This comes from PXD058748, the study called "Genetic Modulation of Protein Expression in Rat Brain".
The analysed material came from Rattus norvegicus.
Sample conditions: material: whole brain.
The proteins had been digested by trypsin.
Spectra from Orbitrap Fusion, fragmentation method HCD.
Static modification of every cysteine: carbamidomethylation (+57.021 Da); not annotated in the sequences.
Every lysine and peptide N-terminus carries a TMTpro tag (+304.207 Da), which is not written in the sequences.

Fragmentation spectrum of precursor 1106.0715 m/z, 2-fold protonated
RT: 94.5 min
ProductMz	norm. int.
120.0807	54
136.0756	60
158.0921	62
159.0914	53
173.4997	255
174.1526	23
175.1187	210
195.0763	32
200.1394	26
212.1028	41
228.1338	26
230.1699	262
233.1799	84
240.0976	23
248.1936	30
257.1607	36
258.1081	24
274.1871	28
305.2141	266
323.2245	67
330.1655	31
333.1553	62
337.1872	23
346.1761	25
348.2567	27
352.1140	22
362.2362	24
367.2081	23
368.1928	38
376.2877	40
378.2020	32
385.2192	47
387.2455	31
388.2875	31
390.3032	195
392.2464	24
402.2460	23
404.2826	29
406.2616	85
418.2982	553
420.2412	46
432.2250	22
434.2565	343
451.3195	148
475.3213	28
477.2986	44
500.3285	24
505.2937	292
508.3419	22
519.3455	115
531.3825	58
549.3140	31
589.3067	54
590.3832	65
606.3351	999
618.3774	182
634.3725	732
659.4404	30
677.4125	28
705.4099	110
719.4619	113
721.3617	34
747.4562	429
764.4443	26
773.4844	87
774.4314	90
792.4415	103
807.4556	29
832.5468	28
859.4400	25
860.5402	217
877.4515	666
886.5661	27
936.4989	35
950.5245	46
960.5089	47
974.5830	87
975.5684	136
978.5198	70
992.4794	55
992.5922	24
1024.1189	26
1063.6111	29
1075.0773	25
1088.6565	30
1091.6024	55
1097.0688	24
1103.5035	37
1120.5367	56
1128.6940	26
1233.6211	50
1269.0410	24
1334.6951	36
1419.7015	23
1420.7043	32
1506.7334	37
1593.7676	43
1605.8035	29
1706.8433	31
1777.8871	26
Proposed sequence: EALSSWLQDGVDGFQVR, secure, 99%
Molecular formula: C92[13C]7H152N24[15N]2O31
Error: -0.4 ppm
Share of listed intensity explained: 51%
Backbone bonds with an ion: 15 of 16
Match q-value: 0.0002
Organism: Rattus norvegicus
Neutral mass: 2210.128 Da
Assigned peaks: 606.3351 is y5; 877.4515 is y8; 434.2565 is b1; 505.2937 is b2; 305.2141 is tag ion; 175.1187 is y1; 618.3774 is b3; 705.4099 is b4; 792.4415 is b5; 774.4314 is b5-H2O; 406.2616 is a1; 978.5198 is b6; 590.3832 is a3; 333.1553 is int GFQ; 158.0921 is y1-NH3; 1120.5367 is y10; 992.4794 is y9; 1091.6024 is b7; 589.3067 is y5-NH3; 120.0807 is immonium F; 159.0914 is immonium W; 1233.6211 is y11; 385.2192 is y3-NH3; 960.5089 is b6-H2O; 950.5245 is a6; 477.2986 is a2; 1593.7676 is y14; 1506.7334 is y13; 1103.5035 is y10-NH3; 257.1607 is y2-NH3; 1334.6951 is b9; 721.3617 is y6; 1420.7043 is y12 isotope; 1706.8433 is y15; 549.3140 is y4; 1605.8035 is b12; 1063.6111 is a7; 677.4125 is a4; 274.1871 is y2; 1777.8871 is y16; 200.1394 is int QV-CO; 764.4443 is a5; 228.1338 is int QV; 859.4400 is y8-H2O; 1097.0688 is precursor-H2O^2+; 1419.7015 is y12; 402.2460 is y3; 432.2250 is int GFQV